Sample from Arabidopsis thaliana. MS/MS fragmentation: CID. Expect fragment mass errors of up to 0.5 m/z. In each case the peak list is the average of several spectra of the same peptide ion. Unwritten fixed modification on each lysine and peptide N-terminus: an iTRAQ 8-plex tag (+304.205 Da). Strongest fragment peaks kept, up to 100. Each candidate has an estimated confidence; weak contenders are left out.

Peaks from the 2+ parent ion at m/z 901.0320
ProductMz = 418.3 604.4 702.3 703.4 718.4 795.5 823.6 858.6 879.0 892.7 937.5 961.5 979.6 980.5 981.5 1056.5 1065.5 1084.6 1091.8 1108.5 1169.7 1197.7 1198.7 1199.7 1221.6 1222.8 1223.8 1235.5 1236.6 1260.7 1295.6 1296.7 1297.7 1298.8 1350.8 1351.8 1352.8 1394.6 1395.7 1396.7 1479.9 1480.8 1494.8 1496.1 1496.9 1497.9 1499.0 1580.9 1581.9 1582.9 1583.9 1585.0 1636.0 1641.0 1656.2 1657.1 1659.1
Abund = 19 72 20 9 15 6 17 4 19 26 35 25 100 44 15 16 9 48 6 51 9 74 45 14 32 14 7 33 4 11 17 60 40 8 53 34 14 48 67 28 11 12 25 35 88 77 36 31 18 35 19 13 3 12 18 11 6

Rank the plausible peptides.
TVVLFDEIEK
Conf.: 99%

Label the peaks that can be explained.
937.5	y5
1084.6	y6
1197.7	y7
1296.7	y8
1395.7	y9
604.4	b3
979.6	b6
1108.5	b7
1221.6	b8
1350.8	b9
961.5	b6-H2O
980.5	b6 M+1
1198.7	y7 M+1
1297.7	y8 M+1
1351.8	b9 M+1
1396.7	y9 M+1

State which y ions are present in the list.
y5, y6, y7, y8 and y9.